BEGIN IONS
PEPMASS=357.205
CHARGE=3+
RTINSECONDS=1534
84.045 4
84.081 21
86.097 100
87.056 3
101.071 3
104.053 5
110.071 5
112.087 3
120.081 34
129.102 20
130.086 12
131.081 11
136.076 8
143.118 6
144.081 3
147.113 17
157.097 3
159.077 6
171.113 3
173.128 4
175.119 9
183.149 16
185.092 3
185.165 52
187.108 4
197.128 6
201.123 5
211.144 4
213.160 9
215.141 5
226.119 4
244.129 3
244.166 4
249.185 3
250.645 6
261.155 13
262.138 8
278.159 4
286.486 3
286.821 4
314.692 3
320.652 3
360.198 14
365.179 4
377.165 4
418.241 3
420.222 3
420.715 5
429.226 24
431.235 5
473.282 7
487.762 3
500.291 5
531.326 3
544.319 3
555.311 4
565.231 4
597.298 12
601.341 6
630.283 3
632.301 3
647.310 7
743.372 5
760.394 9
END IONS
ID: VIPLDRDNK, probability 0.99
Share of listed intensity explained: 62% | Cleavages seen: 5 of 8 | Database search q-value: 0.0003 | From protein: DNA damage-binding protein 1 (Ddb1, Q3U1J4) | Measured neutral mass: 1068.593 Da
Matched peaks:
y1: 147.113
y2: 261.155
y2(2+): 131.081
y5: 647.310
y6: 760.394
y7(2+): 429.226
y7(3+): 286.486
b2: 213.160
y1-18: 129.102
y1-17: 130.086
y2-17: 244.129
y5-17: 630.283
y6-17: 743.372
y7-18(2+): 420.222
y7-17(2+): 420.715
a2: 185.165
int. IP-28: 183.149
int. IP: 211.144
int. PLDRD: 597.298
immonium K-17: 84.081
immonium L/I: 86.097
immonium N: 87.056
immonium R-17: 112.087
y7(3+) M+1: 286.821

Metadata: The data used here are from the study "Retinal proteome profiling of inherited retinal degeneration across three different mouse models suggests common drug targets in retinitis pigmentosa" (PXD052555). Sample from Mus musculus. Digestion of the proteins employed trypsin. Note that the data were acquired on Q Exactive with HCD fragmentation.